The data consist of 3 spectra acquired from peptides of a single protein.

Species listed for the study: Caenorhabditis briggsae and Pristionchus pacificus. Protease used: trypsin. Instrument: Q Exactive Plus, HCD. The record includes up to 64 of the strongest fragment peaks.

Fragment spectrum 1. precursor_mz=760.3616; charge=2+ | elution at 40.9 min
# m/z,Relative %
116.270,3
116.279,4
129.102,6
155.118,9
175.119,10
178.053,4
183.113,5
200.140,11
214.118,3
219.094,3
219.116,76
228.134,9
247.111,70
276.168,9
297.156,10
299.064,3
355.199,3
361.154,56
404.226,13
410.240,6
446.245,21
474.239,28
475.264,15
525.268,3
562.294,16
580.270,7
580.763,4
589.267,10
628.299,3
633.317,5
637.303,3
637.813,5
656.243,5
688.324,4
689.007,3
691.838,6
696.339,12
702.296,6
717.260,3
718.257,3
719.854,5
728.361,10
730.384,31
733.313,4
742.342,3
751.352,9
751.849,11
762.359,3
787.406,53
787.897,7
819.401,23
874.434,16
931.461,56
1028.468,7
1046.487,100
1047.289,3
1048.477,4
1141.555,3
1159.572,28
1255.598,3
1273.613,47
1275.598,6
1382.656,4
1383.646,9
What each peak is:
* 1046.487 = y11
* 219.116 = a2
* 247.111 = b2
* 361.154 = b3
* 931.461 = y10
* 787.406 = y8
* 1273.613 = y13
* 730.384 = y7
* 474.239 = b4
* 1159.572 = y12
* 446.245 = a4
* 874.434 = y9
* 562.294 = y5
* 475.264 = y4
* 404.226 = y3
* 751.849 = precursor-NH3²⁺
* 200.140 = int NI-CO
* 728.361 = precursor-CH4SO²⁺
* 589.267 = b5
* 175.119 = y1
* 297.156 = b3-CH4SO
* 228.134 = int NI
* 276.168 = y2
* 751.352 = precursor-H2O²⁺
* 1028.468 = y11-H2O
* 410.240 = b4-CH4SO
* 183.113 = b2-CH4SO
* 733.313 = b7
* 525.268 = b5-CH4SO
* 1255.598 = y13-H2O
* 214.118 = int VN
* 628.299 = y13-H2O²⁺
* 1141.555 = y12-H2O
Candidates, best first: {"M(ox)VNIDGSGPASAQTR": "confident, 99%"}

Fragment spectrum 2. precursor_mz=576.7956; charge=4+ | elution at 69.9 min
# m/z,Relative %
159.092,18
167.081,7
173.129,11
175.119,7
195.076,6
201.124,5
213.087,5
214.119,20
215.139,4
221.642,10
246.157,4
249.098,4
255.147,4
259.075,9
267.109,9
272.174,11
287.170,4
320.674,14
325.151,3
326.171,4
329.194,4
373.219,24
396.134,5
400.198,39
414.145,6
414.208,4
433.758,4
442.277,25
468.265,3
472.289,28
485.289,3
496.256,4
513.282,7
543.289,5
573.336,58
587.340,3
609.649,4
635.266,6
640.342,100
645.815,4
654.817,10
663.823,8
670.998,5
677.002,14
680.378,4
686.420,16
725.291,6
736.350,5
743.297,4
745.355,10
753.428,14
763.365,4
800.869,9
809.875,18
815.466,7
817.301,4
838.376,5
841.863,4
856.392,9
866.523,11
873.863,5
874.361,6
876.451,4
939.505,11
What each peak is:
* 573.336 = y5
* 472.289 = y4
* 373.219 = y3
* 809.875 = b14²⁺
* 686.420 = y6
* 272.174 = y2
* 654.817 = b12-H2O²⁺
* 745.355 = b13²⁺
* 800.869 = b14-H2O²⁺
* 267.109 = b2
* 856.392 = b7
* 663.823 = b12²⁺
* 815.466 = y7
* 175.119 = y1
* 414.145 = b3
* 635.266 = int PGSTYE
* 725.291 = b6-H2O
* 736.350 = b13-H2O²⁺
* 396.134 = b3-H2O
* 838.376 = b7-H2O
* 249.098 = b2-H2O
* 255.147 = y2-NH3
* 743.297 = b6
* 287.170 = y5²⁺
Candidates, best first: {"EHM(ox)LTDLKPGSTYEITVTPR": "confident, 99%"}
Probable second peptide in the scan: VNWLPPAEAR/2 at m/z 576.81, with b2 214.119, y2 246.157, b3 400.198, b4 513.282, y5 543.289, y6 640.342, y7 753.428, y8 939.505

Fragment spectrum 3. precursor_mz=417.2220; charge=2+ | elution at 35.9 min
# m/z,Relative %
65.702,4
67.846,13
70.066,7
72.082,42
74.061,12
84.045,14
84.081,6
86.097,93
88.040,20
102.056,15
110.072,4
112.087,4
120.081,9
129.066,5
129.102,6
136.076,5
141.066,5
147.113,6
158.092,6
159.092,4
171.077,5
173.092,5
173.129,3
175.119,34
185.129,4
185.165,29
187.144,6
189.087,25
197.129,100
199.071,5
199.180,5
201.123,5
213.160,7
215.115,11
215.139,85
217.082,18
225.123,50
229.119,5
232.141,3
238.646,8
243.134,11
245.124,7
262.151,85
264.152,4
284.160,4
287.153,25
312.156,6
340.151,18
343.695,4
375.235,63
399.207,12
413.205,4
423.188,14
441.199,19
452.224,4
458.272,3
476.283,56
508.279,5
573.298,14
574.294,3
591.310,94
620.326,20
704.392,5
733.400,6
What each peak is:
* 591.310 = y5
* 86.097 = Imm-L/I
* 215.139 = a2
* 262.151 = y2
* 375.235 = y3
* 476.283 = y4
* 225.123 = b2-H2O
* 175.119 = y1
* 287.153 = y5-H2O²⁺
* 189.087 = int DT-CO
* 88.040 = Imm-D
* 441.199 = b4-H2O
* 217.082 = int DT
* 340.151 = b3-H2O
* 102.056 = a1
* 573.298 = y5-H2O
* 84.045 = Imm-E-H2O
* 74.061 = Imm-T
* 243.134 = b2
* 238.646 = y4²⁺
* 245.124 = y2-NH3
* 158.092 = y1-NH3
* 199.071 = int DT-H2O
* 704.392 = y6
* 229.119 = int LD
* 201.123 = int LS
* 112.087 = Imm-R-NH3
* 343.695 = y6-H2O²⁺
* 458.272 = y4-H2O
* 173.129 = int LS-CO
Candidates, best first: {"ELDTLSR": "confident, 99%"}

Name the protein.
Fibronectin type-III domain-containing protein (WBGene00107389, A0A8R1UDF7, Pristionchus pacificus).